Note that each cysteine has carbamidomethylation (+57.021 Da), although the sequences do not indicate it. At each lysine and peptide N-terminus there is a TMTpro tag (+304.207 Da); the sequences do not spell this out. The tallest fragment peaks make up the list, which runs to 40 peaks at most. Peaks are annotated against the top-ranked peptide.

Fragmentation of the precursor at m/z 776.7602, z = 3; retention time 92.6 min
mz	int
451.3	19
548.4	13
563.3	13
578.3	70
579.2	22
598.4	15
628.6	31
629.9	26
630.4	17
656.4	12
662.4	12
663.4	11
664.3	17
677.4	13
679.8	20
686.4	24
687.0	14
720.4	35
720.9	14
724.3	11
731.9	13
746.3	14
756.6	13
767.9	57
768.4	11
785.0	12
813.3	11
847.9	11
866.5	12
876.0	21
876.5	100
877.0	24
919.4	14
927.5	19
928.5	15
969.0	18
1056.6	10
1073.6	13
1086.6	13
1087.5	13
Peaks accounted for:
mz,ion
563.3,y5
662.4,y6 +V
927.5,y8 +HQ
628.6,y11++ +SLQ
876.5,y16++
578.3,b3 +ASD
1073.6,b8
919.4,b15++
579.2,b3 isotope
Peptide call: ASDPGLLDSLQHQVAVFAR
Confidence: 0.65
Alternative assignments: anything else (confidence 0.35)

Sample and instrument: The specimen is from Streptomyces formicae. Experimental condition: material: whole-cell biomass; medium: SFM agar; time: 5 days growth. Protease: trypsin. Recorded with CID fragmentation (instrument: Orbitrap Eclipse). Low-resolution MS/MS; allow 0.5 m/z on fragment masses.